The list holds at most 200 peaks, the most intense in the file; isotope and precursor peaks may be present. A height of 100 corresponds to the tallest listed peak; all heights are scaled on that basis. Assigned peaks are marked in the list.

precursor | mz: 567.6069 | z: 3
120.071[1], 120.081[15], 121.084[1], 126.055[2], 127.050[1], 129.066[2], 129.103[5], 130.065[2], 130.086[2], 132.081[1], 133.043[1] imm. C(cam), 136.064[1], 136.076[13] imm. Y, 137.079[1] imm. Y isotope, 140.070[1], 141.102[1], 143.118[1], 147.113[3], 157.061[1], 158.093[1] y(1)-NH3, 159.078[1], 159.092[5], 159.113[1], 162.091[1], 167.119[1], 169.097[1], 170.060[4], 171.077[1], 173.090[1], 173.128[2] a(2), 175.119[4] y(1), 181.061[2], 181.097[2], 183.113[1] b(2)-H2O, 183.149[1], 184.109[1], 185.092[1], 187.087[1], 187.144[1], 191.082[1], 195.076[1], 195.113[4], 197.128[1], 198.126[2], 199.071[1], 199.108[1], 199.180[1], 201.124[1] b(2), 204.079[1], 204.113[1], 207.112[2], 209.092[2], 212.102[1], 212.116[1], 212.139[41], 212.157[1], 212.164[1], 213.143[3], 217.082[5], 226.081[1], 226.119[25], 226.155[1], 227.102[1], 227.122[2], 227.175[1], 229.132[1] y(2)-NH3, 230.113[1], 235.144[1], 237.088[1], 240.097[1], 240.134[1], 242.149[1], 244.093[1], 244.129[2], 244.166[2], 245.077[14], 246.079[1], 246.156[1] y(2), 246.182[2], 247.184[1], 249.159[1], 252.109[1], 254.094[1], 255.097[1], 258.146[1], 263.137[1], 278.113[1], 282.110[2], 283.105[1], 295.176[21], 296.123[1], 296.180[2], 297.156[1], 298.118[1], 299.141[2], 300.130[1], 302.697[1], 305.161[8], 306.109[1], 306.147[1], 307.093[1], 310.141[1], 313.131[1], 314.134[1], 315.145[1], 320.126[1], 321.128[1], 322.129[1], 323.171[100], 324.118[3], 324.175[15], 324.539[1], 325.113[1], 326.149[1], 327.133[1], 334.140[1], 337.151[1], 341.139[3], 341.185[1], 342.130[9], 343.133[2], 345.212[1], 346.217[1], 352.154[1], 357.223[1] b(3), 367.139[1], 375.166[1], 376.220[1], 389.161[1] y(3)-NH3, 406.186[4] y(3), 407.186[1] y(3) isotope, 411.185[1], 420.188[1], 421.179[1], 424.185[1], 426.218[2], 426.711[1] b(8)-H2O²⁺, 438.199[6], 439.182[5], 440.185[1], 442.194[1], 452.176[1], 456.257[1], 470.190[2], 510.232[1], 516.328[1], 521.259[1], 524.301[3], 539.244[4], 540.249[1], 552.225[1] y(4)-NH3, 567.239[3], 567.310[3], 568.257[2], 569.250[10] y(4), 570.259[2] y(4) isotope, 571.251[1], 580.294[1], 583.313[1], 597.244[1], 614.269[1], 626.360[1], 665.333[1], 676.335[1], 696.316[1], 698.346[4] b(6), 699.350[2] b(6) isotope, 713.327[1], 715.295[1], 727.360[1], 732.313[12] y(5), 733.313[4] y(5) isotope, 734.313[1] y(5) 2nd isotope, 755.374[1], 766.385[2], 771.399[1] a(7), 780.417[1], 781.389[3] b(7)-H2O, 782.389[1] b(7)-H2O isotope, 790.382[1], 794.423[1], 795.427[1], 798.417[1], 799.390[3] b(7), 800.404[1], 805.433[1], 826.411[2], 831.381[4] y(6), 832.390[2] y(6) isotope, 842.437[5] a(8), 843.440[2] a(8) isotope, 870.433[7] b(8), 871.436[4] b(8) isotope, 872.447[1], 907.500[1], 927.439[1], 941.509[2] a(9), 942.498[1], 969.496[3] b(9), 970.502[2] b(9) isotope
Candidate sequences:
1) SLRPEDTAVYYC(+57.02)AR: confident
PTMs: carbamidomethylation on C12; Error: +0.0 ppm; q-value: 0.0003; Species: Homo sapiens; Peptide ends: one end was not made by the enzyme

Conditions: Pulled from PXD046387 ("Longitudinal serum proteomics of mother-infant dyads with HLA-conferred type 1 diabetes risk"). In terms of species, the sample is from Homo sapiens. Sample details: material: serum; clinical group: HLA-conferred type 1 diabetes risk; time: time of delivery. Digestion enzyme: trypsin. Fragmentation: HCD; instrument: Q Exactive HF.